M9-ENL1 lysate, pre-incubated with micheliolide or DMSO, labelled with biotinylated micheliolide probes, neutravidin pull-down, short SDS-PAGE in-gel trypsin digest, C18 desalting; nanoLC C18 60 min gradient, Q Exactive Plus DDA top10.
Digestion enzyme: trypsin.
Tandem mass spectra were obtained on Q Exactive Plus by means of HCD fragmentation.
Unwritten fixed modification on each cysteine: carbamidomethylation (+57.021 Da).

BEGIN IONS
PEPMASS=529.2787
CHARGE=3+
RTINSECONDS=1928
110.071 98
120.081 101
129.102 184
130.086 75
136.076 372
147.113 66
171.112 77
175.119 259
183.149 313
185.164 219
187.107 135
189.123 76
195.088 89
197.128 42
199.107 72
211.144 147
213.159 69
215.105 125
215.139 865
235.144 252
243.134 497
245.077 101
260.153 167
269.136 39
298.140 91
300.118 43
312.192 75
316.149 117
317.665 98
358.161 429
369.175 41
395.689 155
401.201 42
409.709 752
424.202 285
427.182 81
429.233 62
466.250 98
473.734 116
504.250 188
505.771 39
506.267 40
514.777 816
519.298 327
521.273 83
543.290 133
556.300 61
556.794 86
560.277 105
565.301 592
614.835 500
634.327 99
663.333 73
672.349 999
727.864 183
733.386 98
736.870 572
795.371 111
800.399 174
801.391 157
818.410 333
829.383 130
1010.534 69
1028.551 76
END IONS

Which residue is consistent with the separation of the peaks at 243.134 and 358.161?
The separation is 115.027, consistent with aspartate (D) at residue mass 115.027.

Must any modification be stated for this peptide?
No.

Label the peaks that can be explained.
y1+ +R	175.12
y4+ +STR	519.30
y4++	260.15
y5+ +D	634.33
y5++	317.67
y7+ +PS	818.41
y7++	409.71
y8++ +I	466.25
y9+ +P	1028.55
y9++	514.78
y10++ +T	565.30
y11++ +V	614.84
y12++ +D	672.35
y13++ +E	736.87
b2+ +IE	243.13
b3+ +D	358.16
y7-H2O+	800.40
y7-NH3+	801.39
y9-H2O+	1010.53
y9-H2O++	505.77
y9-NH3++	506.27
y10-H2O++	556.30
y13-H2O++	727.86
a2+	215.14
internal TP-CO	171.11
internal PI-CO	183.15
internal TP	199.11
internal PI	211.14
internal ED	245.08
internal DVT-H2O	298.14
internal PSD	300.12
internal TPI	312.19
internal DVT	316.15

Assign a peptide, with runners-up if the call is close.
IEDVTPIPSDSTRR
Posterior probability: 99%
Also possible: none found

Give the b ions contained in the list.
b2 and b3.